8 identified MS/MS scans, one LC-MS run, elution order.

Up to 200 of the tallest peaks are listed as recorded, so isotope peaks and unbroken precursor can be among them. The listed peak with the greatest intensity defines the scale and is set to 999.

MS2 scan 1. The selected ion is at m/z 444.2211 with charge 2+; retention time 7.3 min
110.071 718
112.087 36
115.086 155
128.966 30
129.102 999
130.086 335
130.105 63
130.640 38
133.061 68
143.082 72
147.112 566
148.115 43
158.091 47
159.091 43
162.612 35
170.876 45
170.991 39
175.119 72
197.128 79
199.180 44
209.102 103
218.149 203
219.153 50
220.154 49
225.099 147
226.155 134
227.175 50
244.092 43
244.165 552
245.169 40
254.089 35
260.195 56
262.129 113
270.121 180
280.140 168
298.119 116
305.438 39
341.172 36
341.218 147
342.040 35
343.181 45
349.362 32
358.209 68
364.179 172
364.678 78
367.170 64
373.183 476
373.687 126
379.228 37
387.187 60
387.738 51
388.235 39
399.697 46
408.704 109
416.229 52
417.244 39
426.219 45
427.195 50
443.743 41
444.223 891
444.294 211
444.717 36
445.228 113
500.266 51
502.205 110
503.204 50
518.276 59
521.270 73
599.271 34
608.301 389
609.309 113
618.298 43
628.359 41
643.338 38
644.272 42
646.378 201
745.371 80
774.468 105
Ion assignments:
110.071  immonium H
115.086  a2+
129.102  y1-H2O+
130.086  y1-NH3+
130.105  y1-H2O+ iso1
143.082  b2+
147.112  y1+
148.115  y1+ iso1
209.102  int AH
225.099  int HS
226.155  y2-H2O+
244.165  y2+
245.169  y2+ iso1
262.129  b3-H2O+
280.140  b3+
358.209  y3+
364.179  y6-H2O++
364.678  y6-H2O++ iso1
367.170  b4+
373.183  y6++
373.687  y6++ iso1
399.697  y7-H2O++
408.704  y7++
444.223  precursor++
502.205  int HSYN
503.204  int HSYN iso1
521.270  y4+
608.301  y5+
609.309  y5+ iso1
644.272  b6+
745.371  y6+
Sequence: AAHSYNPK (prob. 99%)
Explained intensity: 70%; Bond coverage: 7 of 7; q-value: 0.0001; Neutral mass: 886.428 Da

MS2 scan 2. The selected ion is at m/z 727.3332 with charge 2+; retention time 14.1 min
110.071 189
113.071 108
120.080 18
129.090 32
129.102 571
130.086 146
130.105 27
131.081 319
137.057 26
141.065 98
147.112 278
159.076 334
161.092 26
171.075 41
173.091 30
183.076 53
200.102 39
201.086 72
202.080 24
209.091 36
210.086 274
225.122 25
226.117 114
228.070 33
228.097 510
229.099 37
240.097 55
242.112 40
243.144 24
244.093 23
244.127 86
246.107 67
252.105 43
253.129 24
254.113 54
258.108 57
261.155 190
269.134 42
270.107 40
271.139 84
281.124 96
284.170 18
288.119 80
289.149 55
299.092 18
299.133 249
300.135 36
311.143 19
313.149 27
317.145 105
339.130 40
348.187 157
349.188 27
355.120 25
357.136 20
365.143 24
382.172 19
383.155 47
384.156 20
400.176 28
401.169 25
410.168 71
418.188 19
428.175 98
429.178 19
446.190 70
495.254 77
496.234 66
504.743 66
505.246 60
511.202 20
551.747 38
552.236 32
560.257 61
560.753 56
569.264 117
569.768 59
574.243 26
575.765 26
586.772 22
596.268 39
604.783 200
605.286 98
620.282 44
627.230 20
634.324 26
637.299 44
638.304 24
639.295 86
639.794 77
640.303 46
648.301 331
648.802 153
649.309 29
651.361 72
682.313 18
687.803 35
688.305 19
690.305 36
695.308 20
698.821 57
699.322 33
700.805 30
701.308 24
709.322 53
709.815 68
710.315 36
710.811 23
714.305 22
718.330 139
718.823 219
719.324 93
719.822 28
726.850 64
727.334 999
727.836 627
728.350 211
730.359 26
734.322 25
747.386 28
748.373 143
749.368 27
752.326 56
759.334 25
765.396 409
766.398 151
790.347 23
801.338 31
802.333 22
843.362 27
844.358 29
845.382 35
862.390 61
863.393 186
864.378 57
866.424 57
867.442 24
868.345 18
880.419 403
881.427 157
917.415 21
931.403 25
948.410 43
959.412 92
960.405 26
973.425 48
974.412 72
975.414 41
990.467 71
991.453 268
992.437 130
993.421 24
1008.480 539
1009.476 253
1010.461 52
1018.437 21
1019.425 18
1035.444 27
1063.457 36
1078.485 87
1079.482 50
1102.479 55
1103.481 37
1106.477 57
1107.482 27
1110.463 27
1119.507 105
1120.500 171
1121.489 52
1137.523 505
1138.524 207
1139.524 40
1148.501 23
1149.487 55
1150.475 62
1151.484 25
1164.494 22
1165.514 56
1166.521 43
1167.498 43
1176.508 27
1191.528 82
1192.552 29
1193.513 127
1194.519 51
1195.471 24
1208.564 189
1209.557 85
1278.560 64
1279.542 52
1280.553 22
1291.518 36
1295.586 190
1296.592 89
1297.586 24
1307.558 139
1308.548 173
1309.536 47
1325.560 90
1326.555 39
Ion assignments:
120.080  immonium F
129.102  y1-H2O+
130.086  y1-NH3+
130.105  y1-H2O+ iso1
131.081  a2+
141.065  b2-H2O+
147.112  y1+
159.076  b2+
173.091  int AE-CO
183.076  int AE-H2O
201.086  int AE
202.080  int SN
228.097  b3-H2O+
229.099  b3-H2O+ iso1
240.097  int EQ-H2O
243.144  y2-H2O+
244.093  int QD
244.127  y2-NH3+
246.107  b3+
258.108  int EQ
261.155  y2+
270.107  int SAE-H2O
288.119  int SAE
289.149  a4+
299.133  b4-H2O+
300.135  b4-H2O+ iso1
317.145  b4+
348.187  y3+
349.188  y3+ iso1
418.188  a5+
428.175  b5-H2O+
429.178  b5-H2O+ iso1
446.190  b5+
495.254  y4+
496.234  y8-NH3++
504.743  y8++
505.246  int NRFS
560.257  y9-H2O++
569.264  y9++
569.768  y9++ iso1
574.243  b6+
596.268  y10-NH3++
604.783  y10++
605.286  y10++ iso1
634.324  y5-NH3+
639.295  y11-H2O++
639.794  y11-H2O++ iso1
648.301  y11++
648.802  y11++ iso1
649.309  y11++ iso2
651.361  y5+
690.305  y12-NH3++
698.821  y12++
699.322  y12++ iso1
718.330  precursor-H2O++
718.823  precursor-NH3++
719.324  precursor-NH3++ iso1
719.822  precursor-NH3++ iso2
727.334  precursor++
727.836  precursor++ iso1
747.386  y6-H2O+
748.373  y6-NH3+
765.396  y6+
766.398  y6+ iso1
863.393  y7-NH3+
880.419  y7+
881.427  y7+ iso1
959.412  b9+
990.467  y8-H2O+
991.453  y8-NH3+
1008.480  y8+
1009.476  y8+ iso1
1078.485  a10+
1079.482  a10+ iso1
1106.477  b10+
1107.482  b10+ iso1
1119.507  y9-H2O+
1120.500  y9-NH3+
1137.523  y9+
1138.524  y9+ iso1
1139.524  y9+ iso2
1165.514  a11+
1166.521  a11+ iso1
1191.528  y10-NH3+
1193.513  b11+
1194.519  b11+ iso1
1208.564  y10+
1209.557  y10+ iso1
1278.560  y11-NH3+
1295.586  y11+
1296.592  y11+ iso1
1297.586  y11+ iso2
1307.558  b12+
Sequence: GTSAEQDNRFSNK (prob. 99%)
Explained intensity: 73%; Bond coverage: 12 of 12; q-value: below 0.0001; Neutral mass: 1452.652 Da

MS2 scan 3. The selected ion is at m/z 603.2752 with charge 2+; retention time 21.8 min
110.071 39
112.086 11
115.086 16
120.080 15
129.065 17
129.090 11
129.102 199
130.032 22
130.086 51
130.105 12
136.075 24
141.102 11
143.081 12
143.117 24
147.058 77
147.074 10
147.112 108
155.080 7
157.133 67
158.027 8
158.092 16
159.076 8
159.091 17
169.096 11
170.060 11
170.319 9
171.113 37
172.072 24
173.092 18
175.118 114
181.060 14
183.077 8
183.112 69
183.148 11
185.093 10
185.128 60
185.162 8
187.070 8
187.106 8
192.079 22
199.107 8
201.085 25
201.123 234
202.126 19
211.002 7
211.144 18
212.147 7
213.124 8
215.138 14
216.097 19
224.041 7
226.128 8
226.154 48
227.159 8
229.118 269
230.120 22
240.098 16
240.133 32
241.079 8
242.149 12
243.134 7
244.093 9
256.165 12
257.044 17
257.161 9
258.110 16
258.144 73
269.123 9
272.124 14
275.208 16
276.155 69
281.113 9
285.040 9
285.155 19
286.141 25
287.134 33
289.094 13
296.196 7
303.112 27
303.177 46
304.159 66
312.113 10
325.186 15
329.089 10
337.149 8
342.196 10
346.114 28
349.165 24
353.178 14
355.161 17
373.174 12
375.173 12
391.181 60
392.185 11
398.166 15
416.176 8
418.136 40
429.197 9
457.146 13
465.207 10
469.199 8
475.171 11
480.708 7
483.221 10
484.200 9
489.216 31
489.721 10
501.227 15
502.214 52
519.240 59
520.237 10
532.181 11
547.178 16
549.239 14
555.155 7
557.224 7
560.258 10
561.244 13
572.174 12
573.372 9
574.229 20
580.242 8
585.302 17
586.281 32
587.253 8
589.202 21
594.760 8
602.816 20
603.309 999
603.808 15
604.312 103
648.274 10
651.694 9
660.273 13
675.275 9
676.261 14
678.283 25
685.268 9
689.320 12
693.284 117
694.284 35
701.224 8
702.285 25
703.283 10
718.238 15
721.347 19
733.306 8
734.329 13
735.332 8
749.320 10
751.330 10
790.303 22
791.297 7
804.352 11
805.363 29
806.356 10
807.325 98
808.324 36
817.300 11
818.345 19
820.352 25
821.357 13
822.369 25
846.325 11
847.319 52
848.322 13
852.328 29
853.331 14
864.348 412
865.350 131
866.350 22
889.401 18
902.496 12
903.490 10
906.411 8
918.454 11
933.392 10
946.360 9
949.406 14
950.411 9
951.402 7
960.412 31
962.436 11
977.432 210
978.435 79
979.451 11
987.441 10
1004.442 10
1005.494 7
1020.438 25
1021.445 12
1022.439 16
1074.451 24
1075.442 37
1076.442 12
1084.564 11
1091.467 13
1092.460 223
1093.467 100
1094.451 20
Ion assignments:
129.102  y1-H2O+
130.086  y1-NH3+
130.105  y1-H2O+ iso1
143.117  int LG-CO
147.112  y1+
171.113  int LG
172.072  int GN
201.123  a2+
202.126  a2+ iso1
216.097  int QD-CO
229.118  b2+
230.120  b2+ iso1
244.093  int QD
258.144  y2-H2O+
276.155  y2+
285.155  int LGN
286.141  int DLG
289.094  int NC[+71.0371]
303.112  int C[+71.0371]Q
346.114  int GNC[+71.0371]
373.174  y3-H2O+
391.181  y3+
392.185  y3+ iso1
418.136  int C[+71.0371]QD
480.708  y8-NH3++
489.216  y8++
489.721  y8++ iso1
501.227  y4-H2O+
502.214  y4-NH3+
519.240  y4+
532.181  int NC[+71.0371]QD
547.178  int C[+71.0371]QDE
594.760  precursor-NH3++
675.275  y5-H2O+
676.261  y5-NH3+
693.284  y5+
694.284  y5+ iso1
790.303  y6-NH3+
807.325  y6+
808.324  y6+ iso1
847.319  y7-NH3+
848.322  y7-NH3+ iso1
864.348  y7+
865.350  y7+ iso1
866.350  y7+ iso2
960.412  y8-NH3+
977.432  y8+
978.435  y8+ iso1
1074.451  y9-H2O+
1092.460  y9+
1093.467  y9+ iso1
Sequence: IDLGNC[+71.0371]QDEK (prob. 90%)
Neutral mass: 1204.536 Da

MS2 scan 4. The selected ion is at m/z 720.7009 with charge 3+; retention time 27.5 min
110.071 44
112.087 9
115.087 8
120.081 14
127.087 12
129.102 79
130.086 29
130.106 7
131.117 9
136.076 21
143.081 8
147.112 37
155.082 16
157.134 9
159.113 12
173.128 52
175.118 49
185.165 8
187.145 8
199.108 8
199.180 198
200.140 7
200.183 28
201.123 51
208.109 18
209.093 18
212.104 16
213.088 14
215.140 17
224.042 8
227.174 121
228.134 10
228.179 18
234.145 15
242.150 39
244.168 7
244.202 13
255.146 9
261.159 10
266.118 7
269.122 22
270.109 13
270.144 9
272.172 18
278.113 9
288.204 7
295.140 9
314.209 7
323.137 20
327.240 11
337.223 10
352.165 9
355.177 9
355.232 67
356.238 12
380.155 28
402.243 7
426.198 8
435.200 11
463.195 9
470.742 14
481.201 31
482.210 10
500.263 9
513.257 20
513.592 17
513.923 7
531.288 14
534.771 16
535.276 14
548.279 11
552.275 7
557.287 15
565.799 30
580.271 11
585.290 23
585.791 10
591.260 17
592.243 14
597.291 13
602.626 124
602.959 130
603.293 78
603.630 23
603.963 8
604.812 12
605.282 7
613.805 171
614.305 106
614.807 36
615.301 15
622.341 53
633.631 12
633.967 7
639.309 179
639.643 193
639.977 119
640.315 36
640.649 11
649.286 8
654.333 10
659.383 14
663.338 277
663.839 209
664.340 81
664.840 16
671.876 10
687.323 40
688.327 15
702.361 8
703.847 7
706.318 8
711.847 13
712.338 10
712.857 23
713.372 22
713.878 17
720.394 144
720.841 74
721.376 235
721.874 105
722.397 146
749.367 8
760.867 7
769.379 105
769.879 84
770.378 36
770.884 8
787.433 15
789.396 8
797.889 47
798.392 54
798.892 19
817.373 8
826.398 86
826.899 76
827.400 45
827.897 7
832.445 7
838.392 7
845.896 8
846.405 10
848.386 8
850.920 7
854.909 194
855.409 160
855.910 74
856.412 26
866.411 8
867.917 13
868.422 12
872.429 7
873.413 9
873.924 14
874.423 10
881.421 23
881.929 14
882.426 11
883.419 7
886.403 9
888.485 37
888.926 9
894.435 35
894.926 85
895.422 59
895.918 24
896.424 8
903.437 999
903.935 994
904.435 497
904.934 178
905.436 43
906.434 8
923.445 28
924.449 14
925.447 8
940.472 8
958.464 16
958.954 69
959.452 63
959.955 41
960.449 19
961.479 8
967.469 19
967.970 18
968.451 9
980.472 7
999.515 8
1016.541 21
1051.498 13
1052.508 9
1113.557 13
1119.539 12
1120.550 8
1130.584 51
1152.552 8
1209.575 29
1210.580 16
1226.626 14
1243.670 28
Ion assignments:
112.087  immonium R-NH3
127.087  int PG-CO
155.082  int PG
175.118  y1+
199.180  a2+
200.183  a2+ iso1
212.104  int PGG
213.088  int PD
227.174  b2+
228.179  b2+ iso1
242.150  int LQ
255.146  y2-NH3+
269.122  int PGGG
270.109  int GPD
272.172  y2+
327.240  a3+
337.223  b3-H2O+
355.232  b3+
356.238  b3+ iso1
470.742  y8++
481.201  int PGGGPD
534.771  y10++
535.276  y10++ iso1
585.290  y11++
585.791  y11++ iso1
602.626  y19+++
602.959  y19+++ iso1
603.293  y19+++ iso2
603.630  y19+++ iso3
613.805  y12++
614.305  y12++ iso1
614.807  y12++ iso2
654.333  y13-H2O++
663.338  y13++
663.839  y13++ iso1
664.340  y13++ iso2
664.840  y13++ iso3
687.323  y6+
688.327  y6+ iso1
711.847  y14-H2O++
712.338  y14-NH3++
760.867  y15-NH3++
769.379  y15++
769.879  y15++ iso1
770.378  y15++ iso2
770.884  y15++ iso3
797.889  y16++
798.392  y16++ iso1
798.892  y16++ iso2
826.398  y17++
826.899  y17++ iso1
827.400  y17++ iso2
827.897  y17++ iso3
846.405  y18-NH3++
854.909  y18++
855.409  y18++ iso1
855.910  y18++ iso2
856.412  y18++ iso3
894.435  y19-H2O++
894.926  y19-NH3++
895.422  y19-NH3++ iso1
895.918  y19-NH3++ iso2
896.424  y19-NH3++ iso3
903.437  y19++
903.935  y19++ iso1
904.435  y19++ iso2
904.934  y19++ iso3
923.445  y8-NH3+
924.449  y8-NH3+ iso1
925.447  y8-NH3+ iso2
940.472  y8+
958.464  y20-H2O++
958.954  y20-NH3++
959.452  y20-NH3++ iso1
959.955  y20-NH3++ iso2
960.449  y20-NH3++ iso3
967.469  y20++
967.970  y20++ iso1
1051.498  y10-NH3+
1052.508  y10-NH3+ iso1
1152.552  y11-NH3+
1209.575  y12-NH3+
1210.580  y12-NH3+ iso1
Sequence: LLQPGGGPDVGTGAPRPGC[+71.0371]SPR (prob. 90%)
Neutral mass: 2159.081 Da

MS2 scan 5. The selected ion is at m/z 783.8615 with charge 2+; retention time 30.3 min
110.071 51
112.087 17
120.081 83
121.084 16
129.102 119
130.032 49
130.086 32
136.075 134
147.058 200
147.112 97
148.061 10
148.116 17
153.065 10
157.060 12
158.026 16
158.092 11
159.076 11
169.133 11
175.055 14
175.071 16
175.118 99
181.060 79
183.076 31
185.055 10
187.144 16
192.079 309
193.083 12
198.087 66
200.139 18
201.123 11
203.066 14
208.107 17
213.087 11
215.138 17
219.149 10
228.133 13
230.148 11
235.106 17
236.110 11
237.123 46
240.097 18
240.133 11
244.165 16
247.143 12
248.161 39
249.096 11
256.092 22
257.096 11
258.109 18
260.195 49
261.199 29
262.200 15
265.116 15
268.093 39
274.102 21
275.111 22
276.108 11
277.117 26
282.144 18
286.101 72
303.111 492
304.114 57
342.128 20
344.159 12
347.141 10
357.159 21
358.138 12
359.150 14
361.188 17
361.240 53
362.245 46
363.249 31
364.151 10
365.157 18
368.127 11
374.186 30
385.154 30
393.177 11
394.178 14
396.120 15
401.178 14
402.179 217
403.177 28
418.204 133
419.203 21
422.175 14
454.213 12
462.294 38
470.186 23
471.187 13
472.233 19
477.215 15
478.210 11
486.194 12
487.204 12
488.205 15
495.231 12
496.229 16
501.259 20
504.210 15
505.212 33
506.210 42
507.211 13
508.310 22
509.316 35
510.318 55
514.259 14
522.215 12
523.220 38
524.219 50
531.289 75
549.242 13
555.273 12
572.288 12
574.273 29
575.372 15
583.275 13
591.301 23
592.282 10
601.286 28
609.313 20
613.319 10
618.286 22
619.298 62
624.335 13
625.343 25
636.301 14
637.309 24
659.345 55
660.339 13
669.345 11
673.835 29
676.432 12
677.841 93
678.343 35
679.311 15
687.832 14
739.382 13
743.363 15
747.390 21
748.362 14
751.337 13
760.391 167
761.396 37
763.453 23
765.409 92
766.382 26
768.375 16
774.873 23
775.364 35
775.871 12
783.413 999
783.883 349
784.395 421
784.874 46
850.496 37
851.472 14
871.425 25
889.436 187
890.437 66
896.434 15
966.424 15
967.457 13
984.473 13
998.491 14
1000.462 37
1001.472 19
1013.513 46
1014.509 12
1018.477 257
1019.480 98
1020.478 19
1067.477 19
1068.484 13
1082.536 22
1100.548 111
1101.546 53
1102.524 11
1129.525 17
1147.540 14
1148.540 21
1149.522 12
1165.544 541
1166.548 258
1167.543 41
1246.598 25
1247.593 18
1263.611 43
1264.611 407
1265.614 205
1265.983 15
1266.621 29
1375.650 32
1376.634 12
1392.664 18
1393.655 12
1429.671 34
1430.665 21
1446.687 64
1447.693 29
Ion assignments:
112.087  immonium R-NH3
120.081  immonium F
121.084  immonium F iso1
147.058  a1+
148.061  a1+ iso1
158.092  y1-NH3+
175.118  y1+
200.139  int QV-CO
219.149  int VF-CO
228.133  int QV
247.143  int VF
277.117  int FE
303.111  b2+
304.114  b2+ iso1
344.159  y3-NH3+
374.186  a3+
385.154  b3-NH3+
401.178  y4-NH3+
402.179  b3+
418.204  y4+
514.259  y5-NH3+
531.289  y5+
549.242  b4+
574.273  y10-H2O++
583.275  y10++
659.345  y6+
687.832  y12-H2O++
743.363  y7-NH3+
760.391  y7+
761.396  y7+ iso1
871.425  y8-H2O+
889.436  y8+
890.437  y8+ iso1
1000.462  y9-H2O+
1001.472  y9-H2O+ iso1
1018.477  y9+
1019.480  y9+ iso1
1020.478  y9+ iso2
1147.540  y10-H2O+
1149.522  b9+
1165.544  y10+
1166.548  y10+ iso1
1167.543  y10+ iso2
1246.598  y11-H2O+
1247.593  y11-H2O+ iso1
1264.611  y11+
1265.614  y11+ iso1
1266.621  y11+ iso2
1375.650  y12-NH3+
1392.664  y12+
Sequence: C[+71.0371]QVFEETQIGGER (prob. 90%)
Neutral mass: 1565.708 Da

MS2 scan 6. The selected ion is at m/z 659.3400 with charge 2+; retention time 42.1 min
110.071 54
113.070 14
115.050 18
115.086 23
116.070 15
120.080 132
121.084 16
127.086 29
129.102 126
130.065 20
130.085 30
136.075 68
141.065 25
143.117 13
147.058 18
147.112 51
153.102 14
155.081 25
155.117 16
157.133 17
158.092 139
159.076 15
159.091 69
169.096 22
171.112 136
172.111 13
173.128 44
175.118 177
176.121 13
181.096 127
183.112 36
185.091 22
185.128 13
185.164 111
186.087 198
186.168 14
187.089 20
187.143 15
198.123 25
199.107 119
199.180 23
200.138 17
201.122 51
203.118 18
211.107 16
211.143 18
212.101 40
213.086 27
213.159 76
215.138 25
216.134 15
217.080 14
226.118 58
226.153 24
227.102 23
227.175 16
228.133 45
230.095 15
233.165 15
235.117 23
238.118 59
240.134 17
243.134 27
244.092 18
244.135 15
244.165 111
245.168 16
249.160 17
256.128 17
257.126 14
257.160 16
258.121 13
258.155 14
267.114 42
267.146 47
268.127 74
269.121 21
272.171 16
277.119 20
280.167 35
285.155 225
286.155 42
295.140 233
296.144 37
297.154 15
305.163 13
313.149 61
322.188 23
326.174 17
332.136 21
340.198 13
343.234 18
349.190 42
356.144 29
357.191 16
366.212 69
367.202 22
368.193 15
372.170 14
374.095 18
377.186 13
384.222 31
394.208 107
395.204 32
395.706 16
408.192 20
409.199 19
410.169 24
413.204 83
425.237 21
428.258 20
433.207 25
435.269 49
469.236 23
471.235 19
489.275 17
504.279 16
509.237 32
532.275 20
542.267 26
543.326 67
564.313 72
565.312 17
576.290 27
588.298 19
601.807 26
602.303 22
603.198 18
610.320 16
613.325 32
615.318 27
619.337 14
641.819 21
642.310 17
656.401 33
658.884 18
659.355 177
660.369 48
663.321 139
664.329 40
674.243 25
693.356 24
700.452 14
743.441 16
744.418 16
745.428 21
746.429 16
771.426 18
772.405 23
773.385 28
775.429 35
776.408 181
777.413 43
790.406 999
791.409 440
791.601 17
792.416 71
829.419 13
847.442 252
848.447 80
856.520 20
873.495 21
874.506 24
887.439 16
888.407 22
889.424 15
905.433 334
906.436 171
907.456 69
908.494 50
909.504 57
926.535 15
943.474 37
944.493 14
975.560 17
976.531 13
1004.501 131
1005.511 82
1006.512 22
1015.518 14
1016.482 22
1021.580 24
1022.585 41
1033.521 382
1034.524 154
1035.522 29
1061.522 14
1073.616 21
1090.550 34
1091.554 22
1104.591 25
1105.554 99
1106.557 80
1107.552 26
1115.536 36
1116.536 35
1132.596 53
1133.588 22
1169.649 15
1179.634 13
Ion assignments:
158.092  a2+
159.091  immonium W
175.118  y1+
176.121  y1+ iso1
186.087  b2+
187.089  b2+ iso1
257.160  a3+
267.146  b3-H2O+
268.127  b3-NH3+
285.155  b3+
286.155  b3+ iso1
332.136  y2-NH3+
357.191  int AVW
471.235  b4+
542.267  b5+
576.290  y4+
663.321  y5+
664.329  y5+ iso1
776.408  y6+
777.413  y6+ iso1
847.442  y7+
848.447  y7+ iso1
1015.518  y8-H2O+
1033.521  y8+
1034.524  y8+ iso1
1035.522  y8+ iso2
1132.596  y9+
Sequence: NAVWALSNLC[+71.0371]R (prob. 90%)
Neutral mass: 1316.665 Da
Probable second peptide in the scan: GGPTVDPEELFR (2+, m/z 658.83): b2+ 115.050, b3+ 212.101, b4+ 313.149, y2+ 322.188, y3+ 435.269, y4+ 564.313, y5+ 693.356, y6+ 790.406, y7+ 905.433, y8+ 1004.501, y9+ 1105.554

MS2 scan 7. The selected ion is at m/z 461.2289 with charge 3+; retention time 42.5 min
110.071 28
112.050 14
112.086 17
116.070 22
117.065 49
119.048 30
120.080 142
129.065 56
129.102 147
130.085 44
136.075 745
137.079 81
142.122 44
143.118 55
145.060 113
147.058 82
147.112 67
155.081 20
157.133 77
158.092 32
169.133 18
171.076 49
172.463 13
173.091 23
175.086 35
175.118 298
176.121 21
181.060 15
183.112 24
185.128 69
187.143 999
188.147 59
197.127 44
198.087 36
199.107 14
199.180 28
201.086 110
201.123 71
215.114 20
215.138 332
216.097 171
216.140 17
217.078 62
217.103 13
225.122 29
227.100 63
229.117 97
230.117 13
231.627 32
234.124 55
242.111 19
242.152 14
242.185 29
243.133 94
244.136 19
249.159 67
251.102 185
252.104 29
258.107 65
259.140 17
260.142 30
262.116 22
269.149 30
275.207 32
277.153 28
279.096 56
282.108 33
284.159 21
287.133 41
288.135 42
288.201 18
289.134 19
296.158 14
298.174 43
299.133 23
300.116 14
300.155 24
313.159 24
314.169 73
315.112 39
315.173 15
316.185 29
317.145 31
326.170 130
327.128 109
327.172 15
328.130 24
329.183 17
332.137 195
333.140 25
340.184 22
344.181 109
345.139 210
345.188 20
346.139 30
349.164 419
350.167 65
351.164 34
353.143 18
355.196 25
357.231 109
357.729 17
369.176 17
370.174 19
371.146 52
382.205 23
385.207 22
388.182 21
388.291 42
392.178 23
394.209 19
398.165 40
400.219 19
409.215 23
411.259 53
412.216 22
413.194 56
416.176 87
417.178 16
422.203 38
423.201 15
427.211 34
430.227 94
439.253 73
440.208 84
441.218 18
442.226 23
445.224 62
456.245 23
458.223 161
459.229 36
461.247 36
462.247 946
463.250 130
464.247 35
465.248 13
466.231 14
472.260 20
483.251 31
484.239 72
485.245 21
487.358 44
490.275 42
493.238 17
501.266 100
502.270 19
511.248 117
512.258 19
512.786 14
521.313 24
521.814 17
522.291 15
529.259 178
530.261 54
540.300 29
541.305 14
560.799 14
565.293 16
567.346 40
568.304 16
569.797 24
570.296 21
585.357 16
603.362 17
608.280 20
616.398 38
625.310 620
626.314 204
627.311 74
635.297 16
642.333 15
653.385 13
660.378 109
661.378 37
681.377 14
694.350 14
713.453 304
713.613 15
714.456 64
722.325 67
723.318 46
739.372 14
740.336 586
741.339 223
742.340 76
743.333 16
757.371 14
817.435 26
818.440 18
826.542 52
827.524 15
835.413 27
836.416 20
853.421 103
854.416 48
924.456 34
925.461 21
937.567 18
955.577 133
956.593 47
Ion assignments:
112.086  immonium R-NH3
117.065  a2+
129.065  int GA
136.075  immonium Y
137.079  immonium Y iso1
145.060  b2+
157.133  int LA-CO
158.092  y1-NH3+
173.091  int AE-CO
175.086  y2++
175.118  y1+
176.121  y1+ iso1
185.128  int LA
198.087  b3-H2O+
201.086  int AE
201.123  int LD-CO
216.097  b3+
217.103  b3+ iso1
225.122  int EL-H2O
229.117  int LD
231.627  y3++
243.133  int EL
244.136  int EL iso1
249.159  int YL-CO
251.102  int DY-CO
252.104  int DY-CO iso1
258.107  int GAE
260.142  int LC[+71.0371]-CO
277.153  int YL
279.096  int DY
288.135  int LC[+71.0371]
296.158  int AEL-H2O
300.155  int ALD
313.159  y4++
314.169  int AEL
315.173  int AEL iso1
317.145  a4+
327.128  b4-H2O+
328.130  b4-H2O+ iso1
332.137  y2-NH3+
333.140  y2-NH3+ iso1
345.139  b4+
346.139  b4+ iso1
349.164  y2+
350.167  y2+ iso1
385.207  int AELA
392.178  int LDY
427.211  y6++
430.227  a5+
440.208  b5-H2O+
445.224  y3-NH3+
458.223  b5+
459.229  b5+ iso1
501.266  a6+
502.270  a6+ iso1
511.248  b6-H2O+
529.259  b6+
530.261  b6+ iso1
608.280  y4-NH3+
625.310  y4+
626.314  y4+ iso1
722.325  y5-H2O+
740.336  y5+
741.339  y5+ iso1
742.340  y5+ iso2
757.371  b8+
835.413  y6-H2O+
836.416  y6-H2O+ iso1
853.421  y6+
924.456  y7+
925.461  y7+ iso1
Sequence: SGAELALDYLC[+71.0371]R (prob. 90%)
Neutral mass: 1380.665 Da
Probable second peptide in the scan: TITIEIPEVLKK (3+, m/z 461.95): y1+ 147.112, b2+ 215.138, y2+ 275.207, b3+ 316.185, y3+ 388.291, y4+ 487.358, y5+ 616.398, y6+ 713.453, y7+ 826.542, y8+ 955.577

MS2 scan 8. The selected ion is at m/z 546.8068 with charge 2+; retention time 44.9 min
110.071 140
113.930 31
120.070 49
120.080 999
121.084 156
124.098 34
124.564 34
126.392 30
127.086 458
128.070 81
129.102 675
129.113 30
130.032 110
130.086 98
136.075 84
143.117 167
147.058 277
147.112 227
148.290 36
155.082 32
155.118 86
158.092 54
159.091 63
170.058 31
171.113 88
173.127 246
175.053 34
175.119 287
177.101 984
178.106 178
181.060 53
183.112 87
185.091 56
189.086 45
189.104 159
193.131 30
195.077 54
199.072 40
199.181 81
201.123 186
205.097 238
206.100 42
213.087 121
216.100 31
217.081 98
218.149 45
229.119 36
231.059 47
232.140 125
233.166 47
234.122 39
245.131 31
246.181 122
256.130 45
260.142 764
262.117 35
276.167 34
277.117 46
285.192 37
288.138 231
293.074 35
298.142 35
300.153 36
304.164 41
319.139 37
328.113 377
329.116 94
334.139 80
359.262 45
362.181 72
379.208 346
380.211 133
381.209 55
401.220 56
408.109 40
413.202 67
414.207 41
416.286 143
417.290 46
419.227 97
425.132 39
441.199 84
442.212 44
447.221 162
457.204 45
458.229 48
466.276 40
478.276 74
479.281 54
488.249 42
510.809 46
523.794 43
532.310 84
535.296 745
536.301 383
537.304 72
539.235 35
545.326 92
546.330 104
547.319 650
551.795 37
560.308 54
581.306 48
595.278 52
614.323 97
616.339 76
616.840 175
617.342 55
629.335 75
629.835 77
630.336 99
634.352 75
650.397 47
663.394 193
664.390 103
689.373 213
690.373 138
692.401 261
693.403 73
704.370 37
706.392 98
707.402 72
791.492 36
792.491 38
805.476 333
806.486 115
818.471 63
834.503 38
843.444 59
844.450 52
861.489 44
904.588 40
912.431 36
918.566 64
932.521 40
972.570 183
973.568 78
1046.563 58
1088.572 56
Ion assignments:
120.080  immonium F
121.084  immonium F iso1
129.102  y1-H2O+
130.086  y1-NH3+
147.058  a1+
147.112  y1+
246.181  y2+
260.142  a2+
288.138  b2+
300.153  int EGL
334.139  int FEG
359.262  y3+
401.220  b3+
416.286  y4+
417.290  y4+ iso1
447.221  int IFEG
692.401  y6+
693.403  y6+ iso1
805.476  y7+
918.566  y8+
Sequence: C[+71.0371]LIFEGLVK (prob. 90%)
Neutral mass: 1091.599 Da

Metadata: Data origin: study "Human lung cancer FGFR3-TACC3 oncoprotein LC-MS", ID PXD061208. Sampled organism(s): Homo sapiens. Recorded for this sample: strain: A549; material: cell lysate immunoprecipitate; genotype: FGFR3 overexpression; extract: anti-FLAG immunoprecipitation. Enzyme used for proteolysis: trypsin. Acquisition: HCD on Orbitrap Exploris 480.